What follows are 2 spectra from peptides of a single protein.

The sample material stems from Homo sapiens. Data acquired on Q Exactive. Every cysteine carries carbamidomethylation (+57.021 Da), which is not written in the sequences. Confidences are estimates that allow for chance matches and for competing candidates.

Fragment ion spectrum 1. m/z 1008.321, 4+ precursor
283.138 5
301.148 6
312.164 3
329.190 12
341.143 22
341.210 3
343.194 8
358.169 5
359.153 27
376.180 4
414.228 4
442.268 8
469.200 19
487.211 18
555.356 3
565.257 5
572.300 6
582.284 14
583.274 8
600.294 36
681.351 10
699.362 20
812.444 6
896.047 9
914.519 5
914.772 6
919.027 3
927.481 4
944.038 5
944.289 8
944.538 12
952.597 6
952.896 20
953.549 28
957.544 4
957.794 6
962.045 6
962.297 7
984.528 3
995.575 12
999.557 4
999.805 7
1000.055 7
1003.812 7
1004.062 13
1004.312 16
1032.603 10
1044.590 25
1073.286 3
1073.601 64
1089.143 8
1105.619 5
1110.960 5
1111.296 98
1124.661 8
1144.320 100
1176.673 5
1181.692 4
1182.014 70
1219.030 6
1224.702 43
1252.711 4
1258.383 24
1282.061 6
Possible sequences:
#1 DAATQLVLSFQPRAFHALCLGSGGLRLALGLLQLLPGR [0.99]
Explained peaks: [(329.190, "y3"), (555.356, "y5"), (896.047, "y18²⁺"), (952.597, "y19²⁺"), (1032.603, "y20²⁺"), (1089.143, "y21²⁺"), (1124.661, "y22²⁺"), (995.575, "y28³⁺"), (1044.590, "y29³⁺"), (1073.601, "y30³⁺"), (1111.296, "y31³⁺"), (1144.320, "y32³⁺"), (1182.014, "y33³⁺"), (1224.702, "y34³⁺"), (1258.383, "y35³⁺"), (944.038, "y35⁴⁺"), (1282.061, "y36³⁺"), (359.153, "b4"), (487.211, "b5"), (600.294, "b6"), (699.362, "b7"), (812.444, "b8"), (927.481, "b17²⁺"), (984.528, "b28³⁺"), (312.164, "y3-NH3"), (341.143, "b4-H2O"), (469.200, "b5-H2O"), (582.284, "b6-H2O"), (583.274, "b6-NH3"), (681.351, "b7-H2O"), (572.300, "a6"), (1003.812, "prec-H2O⁴⁺"), (1004.062, "prec-NH3⁴⁺"), (283.138, "internal-ATQ-H2O"), (301.148, "internal-ATQ"), (343.194, "internal-TQL"), (414.228, "internal-ATQL"), (442.268, "internal-TQLV"), (944.289, "y35⁴⁺ M+1"), (944.538, "y35⁴⁺ M+2"), (1004.312, "prec-NH3⁴⁺ M+1")]

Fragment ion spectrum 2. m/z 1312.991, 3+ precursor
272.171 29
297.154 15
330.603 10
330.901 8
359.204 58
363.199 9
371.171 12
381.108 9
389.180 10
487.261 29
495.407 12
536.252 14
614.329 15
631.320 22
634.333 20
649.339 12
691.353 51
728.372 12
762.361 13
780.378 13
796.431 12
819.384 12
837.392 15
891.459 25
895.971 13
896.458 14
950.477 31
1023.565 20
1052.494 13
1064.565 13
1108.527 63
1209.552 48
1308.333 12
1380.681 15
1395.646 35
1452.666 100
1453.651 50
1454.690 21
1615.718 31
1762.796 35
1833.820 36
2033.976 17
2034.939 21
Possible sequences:
#1 TTWFIMGILNPAQGFLLSLAFYGWTGCSLGFQSPR [0.99]
Explained peaks: [(272.171, "y2"), (359.204, "y3"), (487.261, "y4"), (634.333, "y5"), (691.353, "y6"), (891.459, "y8"), (1108.527, "y10"), (1209.552, "y11"), (1395.646, "y12"), (1452.666, "y13"), (1615.718, "y14"), (1762.796, "y15"), (1833.820, "y16"), (2033.976, "y18"), (1380.681, "y25²⁺"), (389.180, "b3"), (536.252, "b4"), (649.339, "b5"), (780.378, "b6"), (837.392, "b7"), (950.477, "b8"), (371.171, "b3-H2O"), (631.320, "b5-H2O"), (762.361, "b6-H2O"), (819.384, "b7-H2O"), (297.154, "internal-PAQ"), (614.329, "internal-PAQGFL"), (1453.651, "y13 M+1")]

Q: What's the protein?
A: G-protein coupled receptor 143 (GPR143, P51810).

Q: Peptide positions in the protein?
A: DAATQLVLSFQPRAFHALCLGSGGLRLALGLLQLLPGR (15-52), TTWFIMGILNPAQGFLLSLAFYGWTGCSLGFQSPR (290-324).

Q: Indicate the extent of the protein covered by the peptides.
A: Covered: 73 of 404 residues = 18%.